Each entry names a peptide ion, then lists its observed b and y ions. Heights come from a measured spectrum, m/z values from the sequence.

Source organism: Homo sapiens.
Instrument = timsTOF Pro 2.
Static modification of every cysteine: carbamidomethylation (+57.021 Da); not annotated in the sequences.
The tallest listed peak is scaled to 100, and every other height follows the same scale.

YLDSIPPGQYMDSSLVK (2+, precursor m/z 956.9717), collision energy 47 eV
277.155 46 b_2+
392.182 100 b_3+
479.214 100 b_4+
533.329 80 y_5+
592.298 50 b_5+
648.356 76 y_6+
689.350 42 b_6+
779.397 47 y_7+
843.425 27 b_8+
942.460 25 y_8+
971.483 50 b_9+
1224.593 80 y_11+
1321.646 68 y_12+
1434.730 51 y_13+

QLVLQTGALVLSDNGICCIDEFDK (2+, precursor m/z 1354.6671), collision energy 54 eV
538.251 66 y_4+
653.278 74 y_5+
766.362 44 y_6+
924.551 22 b_9+
1086.423 56 y_8+
1136.704 40 b_11+
1199.507 100 y_9+
1256.529 71 y_10+
1685.715 33 y_14+

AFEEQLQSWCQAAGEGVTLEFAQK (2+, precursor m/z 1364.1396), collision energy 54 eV
346.208 37 y_3+
493.277 47 y_4+
622.320 59 y_5+
718.341 8 b_6+
836.451 53 y_7+
846.399 41 b_7+
935.520 41 y_8+
992.541 66 y_9+
1119.510 100 b_9+
1249.642 16 y_12+
1320.679 52 y_13+
1608.769 28 y_15+

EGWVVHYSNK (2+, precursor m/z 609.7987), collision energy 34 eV
373.151 59 b_3+
472.219 48 b_4+
648.310 100 y_5+
747.378 56 y_6+
1089.548 9 y_9+

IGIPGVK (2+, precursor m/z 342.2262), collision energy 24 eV
246.181 36 y_2+
303.203 43 y_3+
400.255 100 y_4+
513.340 36 y_5+
537.340 43 b_6+
570.361 47 y_6+

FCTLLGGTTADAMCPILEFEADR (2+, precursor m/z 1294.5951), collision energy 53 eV
361.183 67 y_3+
635.322 62 b_5+
692.344 78 b_6+
1089.557 100 y_9+
1208.562 16 b_12+

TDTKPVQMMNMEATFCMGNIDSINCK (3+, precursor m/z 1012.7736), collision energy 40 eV
307.143 41 y_2+
318.130 40 b_3+
421.186 16 y_3+
446.225 17 b_4+
534.270 37 y_4+
573.768 38 b_10++
576.263 29 y_10++
621.302 27 y_5+
639.288 38 b_11++
656.278 32 y_11++
703.809 35 b_12++
729.812 33 y_12++
736.329 38 y_6+
739.328 44 b_13++
770.404 25 b_7+
780.336 38 y_13++
789.852 100 b_14++
849.413 12 y_7+
863.386 29 b_15++
880.376 30 y_15++
901.445 12 b_8+
943.401 41 b_16++
945.896 3 y_16++
963.456 12 y_8+
1008.921 22 b_17++
1020.478 45 y_9+
1037.432 24 b_18++
1068.438 25 y_18++
1094.454 33 b_19++
1146.528 9 b_10+
1150.996 19 b_20++
1151.518 21 y_10+
1208.509 34 b_21++
1252.025 9 b_22++
1277.569 21 b_11+
1311.549 30 y_11+
1360.096 31 y_23++
1365.589 22 b_24++
1406.611 10 b_12+
1458.617 8 y_12+
1477.648 20 b_13+
1559.665 24 y_13+
1578.696 19 b_14+